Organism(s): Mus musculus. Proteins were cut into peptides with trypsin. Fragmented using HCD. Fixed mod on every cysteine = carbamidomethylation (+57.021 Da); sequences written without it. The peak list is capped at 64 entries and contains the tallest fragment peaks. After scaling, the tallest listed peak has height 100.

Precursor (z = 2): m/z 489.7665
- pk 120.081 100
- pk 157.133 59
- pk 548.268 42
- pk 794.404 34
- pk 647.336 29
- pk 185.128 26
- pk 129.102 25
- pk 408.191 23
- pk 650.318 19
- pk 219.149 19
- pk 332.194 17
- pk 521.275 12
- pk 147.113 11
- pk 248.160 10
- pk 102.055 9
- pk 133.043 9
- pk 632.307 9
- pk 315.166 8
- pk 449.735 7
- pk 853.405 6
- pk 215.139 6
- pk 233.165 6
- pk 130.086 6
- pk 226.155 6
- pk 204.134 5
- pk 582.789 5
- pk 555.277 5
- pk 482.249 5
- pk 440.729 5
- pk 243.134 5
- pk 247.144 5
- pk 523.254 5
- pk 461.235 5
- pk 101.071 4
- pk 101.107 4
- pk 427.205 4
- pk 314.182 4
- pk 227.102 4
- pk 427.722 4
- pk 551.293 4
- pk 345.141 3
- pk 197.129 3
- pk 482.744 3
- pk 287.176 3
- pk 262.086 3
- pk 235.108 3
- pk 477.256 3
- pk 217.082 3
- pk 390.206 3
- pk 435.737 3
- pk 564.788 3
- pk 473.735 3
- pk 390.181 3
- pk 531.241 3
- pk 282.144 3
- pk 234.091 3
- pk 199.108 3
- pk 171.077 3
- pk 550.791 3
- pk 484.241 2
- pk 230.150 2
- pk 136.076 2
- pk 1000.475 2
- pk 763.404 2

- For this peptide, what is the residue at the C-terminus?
  Lysine, written K.

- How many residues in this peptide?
  The peptide has 9 residues.

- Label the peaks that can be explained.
  y1 +K 147.113
y2 +G 204.134
y4 +EQ 461.235
y5 +S 548.268
y7 +FV 794.404
b2 +AL 185.128
b3 +F 332.194
b6 +VSE 647.336
y1-H2O 129.102
y1-NH3 130.086
y3-H2O 314.182
y3-NH3 315.166
y5-NH3 531.241
a2 157.133
internal-SE 217.082
internal-FV-CO 219.149
internal-FV 247.144
internal-SEQ 345.141
imm. Q 101.071
imm. K 101.107
imm. E 102.055
imm. F 120.081

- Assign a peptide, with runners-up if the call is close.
  ALFVSEQGK [0.99]
Probably co-isolated: KPEEAKNTM[Oxidation]FLEICTK (4+), giving b2 226.155, y2 248.160, y3 408.191, b4 484.241, y4 521.275, b5 555.277, y5 650.318, y6 763.404